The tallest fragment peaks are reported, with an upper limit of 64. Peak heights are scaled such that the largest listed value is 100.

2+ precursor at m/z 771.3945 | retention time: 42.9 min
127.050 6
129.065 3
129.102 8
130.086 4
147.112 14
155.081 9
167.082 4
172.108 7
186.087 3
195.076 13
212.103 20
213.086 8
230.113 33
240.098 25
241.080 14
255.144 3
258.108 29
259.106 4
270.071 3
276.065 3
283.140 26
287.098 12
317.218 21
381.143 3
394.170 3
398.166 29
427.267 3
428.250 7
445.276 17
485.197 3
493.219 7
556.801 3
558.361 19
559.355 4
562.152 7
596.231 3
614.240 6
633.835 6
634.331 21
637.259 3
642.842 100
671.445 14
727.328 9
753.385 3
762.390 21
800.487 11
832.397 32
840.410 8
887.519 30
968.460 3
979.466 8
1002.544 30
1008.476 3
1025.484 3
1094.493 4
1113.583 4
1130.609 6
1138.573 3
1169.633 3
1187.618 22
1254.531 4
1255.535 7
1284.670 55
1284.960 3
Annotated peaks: 129.10: y1-H2O+; 130.09: y1-NH3+; 147.11: y1+; 155.08: PG internal; 186.09: GQ internal; 230.11: a2+; 240.10: b2-H2O+; 241.08: b2-NH3+; 258.11: b2+; 283.14: PGQ internal; 317.22: y3+; 394.17: b4-H2O+; 398.17: PGQN[Deamidated] internal; 427.27: y4-H2O+; 428.25: y4-NH3+; 445.28: y4+; 485.20: PGQN[Deamidated]S internal; 556.80: y10-H2O++; 558.36: y5+; 614.24: PGQN[Deamidated]SE internal; 633.84: y12-H2O++; 634.33: y12-NH3++; 637.26: b6-H2O+; 642.84: y12++; 671.45: y6+; 762.39: precursor-H2O++; 800.49: y7+; 887.52: y8+; 1002.54: y9+; 1113.58: y10-NH3+; 1130.61: y10+; 1187.62: y11+; 1284.67: y12+
Top hit: QEPGQN[Deamidated]SEILQGIK
Confidence in the match: 99%
Mods: deamidation on N6 | Matched intensity: 75% | Backbone bonds with an ion: 11 of 13 | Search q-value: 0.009 | Order not shown by the fragments: Q1-E2, G12-I13

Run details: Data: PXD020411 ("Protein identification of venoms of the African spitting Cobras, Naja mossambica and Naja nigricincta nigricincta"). The study's record names Naja mossambica and Naja nigricincta nigricincta. Sample conditions: material: venom; extract: unstained SDS-PAGE, in-gel trypsin digestion; method: DDA re-run with precursor exclusion list. For digestion, trypsin was used.